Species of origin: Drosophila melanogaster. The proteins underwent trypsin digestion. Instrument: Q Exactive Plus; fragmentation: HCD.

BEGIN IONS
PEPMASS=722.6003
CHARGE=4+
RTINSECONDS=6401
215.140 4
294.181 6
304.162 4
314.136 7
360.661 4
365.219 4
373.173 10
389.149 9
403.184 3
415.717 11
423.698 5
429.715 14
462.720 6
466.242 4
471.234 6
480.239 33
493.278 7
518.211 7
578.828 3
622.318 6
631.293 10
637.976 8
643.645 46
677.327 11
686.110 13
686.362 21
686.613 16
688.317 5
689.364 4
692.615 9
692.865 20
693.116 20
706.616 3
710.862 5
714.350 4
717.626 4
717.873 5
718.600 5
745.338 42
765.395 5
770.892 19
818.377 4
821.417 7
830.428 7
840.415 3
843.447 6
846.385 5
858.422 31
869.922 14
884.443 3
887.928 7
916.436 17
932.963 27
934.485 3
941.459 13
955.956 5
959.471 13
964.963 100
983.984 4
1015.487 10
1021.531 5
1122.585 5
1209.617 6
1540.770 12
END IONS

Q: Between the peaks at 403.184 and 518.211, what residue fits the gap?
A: Here the gap is 115.027, a match for aspartate (D) with its residue mass of 115.027.

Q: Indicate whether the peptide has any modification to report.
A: Yes, namely oxidation on M14.

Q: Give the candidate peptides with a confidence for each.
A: GHHADIGGITPGSM[Oxidation]PPHSTSLAQEGAAFK [very strong, 99%]

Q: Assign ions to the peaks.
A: 964.96 y19^2, 643.65 y19^3, 745.34 b8, 480.24 b10^2, 858.42 b9, 932.96 y19-64^2, 770.89 y15^2, 916.44 y18^2, 429.72 b9^2, 941.46 b10-18, 959.47 b10, 1540.77 y15, 677.33 y20^3, 1015.49 y20^2, 631.29 b6, 373.17 b8^2, 389.15 internal-PGSM[Oxidation], 314.14 b3-18, 830.43 a9, 821.42 y8, 518.21 b5, 887.93 y17^2, 493.28 y5, 1209.62 y12, 471.23 b10-18^2, 294.18 y2, 622.32 y6, 688.32 b7, 955.96 y19-18^2, 1021.53 y10, 1122.59 y11, 365.22 y3, 215.14 internal-IT, 884.44 y18-64^2, 403.18 b4, 840.42 b9-18

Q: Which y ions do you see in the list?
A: y2, y3, y5, y6, y8, y10, y11, y12, y15, y17, y18, y19 and y20.